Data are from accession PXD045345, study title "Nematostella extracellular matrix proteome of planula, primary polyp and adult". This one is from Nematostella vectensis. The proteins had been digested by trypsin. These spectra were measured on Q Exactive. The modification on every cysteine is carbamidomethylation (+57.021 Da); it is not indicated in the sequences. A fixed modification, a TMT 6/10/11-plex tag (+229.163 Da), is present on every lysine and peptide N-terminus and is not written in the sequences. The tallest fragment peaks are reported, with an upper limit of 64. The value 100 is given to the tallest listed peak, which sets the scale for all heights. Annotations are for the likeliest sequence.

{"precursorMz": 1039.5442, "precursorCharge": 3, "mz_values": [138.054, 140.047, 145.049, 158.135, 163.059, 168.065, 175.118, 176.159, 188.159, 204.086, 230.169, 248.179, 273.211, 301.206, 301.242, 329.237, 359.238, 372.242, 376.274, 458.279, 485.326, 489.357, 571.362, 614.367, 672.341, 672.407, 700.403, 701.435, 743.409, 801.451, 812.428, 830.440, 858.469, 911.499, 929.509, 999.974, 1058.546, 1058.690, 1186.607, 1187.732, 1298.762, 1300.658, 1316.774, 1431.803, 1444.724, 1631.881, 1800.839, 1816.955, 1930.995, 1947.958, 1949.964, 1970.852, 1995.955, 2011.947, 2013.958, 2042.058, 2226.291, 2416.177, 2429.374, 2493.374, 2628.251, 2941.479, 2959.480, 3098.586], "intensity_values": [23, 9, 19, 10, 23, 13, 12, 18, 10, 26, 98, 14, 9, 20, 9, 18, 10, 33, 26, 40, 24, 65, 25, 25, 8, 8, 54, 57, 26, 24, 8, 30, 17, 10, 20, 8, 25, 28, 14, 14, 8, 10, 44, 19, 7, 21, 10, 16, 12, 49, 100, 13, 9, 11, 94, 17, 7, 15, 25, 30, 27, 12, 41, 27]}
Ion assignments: y1 at 376.274; y2 at 489.357; y4 at 701.435; y5 at 1058.690; y6 at 1187.732; y7 at 1316.774; y8 at 1431.803; y10 at 1631.881; y12 at 1816.955; y13 at 1930.995; b1 at 301.206; b2 at 372.242; b3 at 485.326; b4 at 614.367; b5 at 743.409; b6 at 830.440; b7 at 929.509; b8 at 1058.546; b9 at 1186.607; b10 at 1300.658; b15 at 1800.839; b18 at 2416.177; b20 at 2628.251; y7-H2O at 1298.762; b6-H2O at 812.428; b7-H2O at 911.499; a1 at 273.211; intact tag at 230.169
Sequences that fit:
- AAIEESVEQNGQAEDEEKPDLK - 0.99
Calculated mass: 3115.6130 Da
Explained intensity: 46%
Bond coverage: 18 of 21
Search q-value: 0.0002
Organism: Nematostella vectensis
Measured neutral mass: 3115.611 Da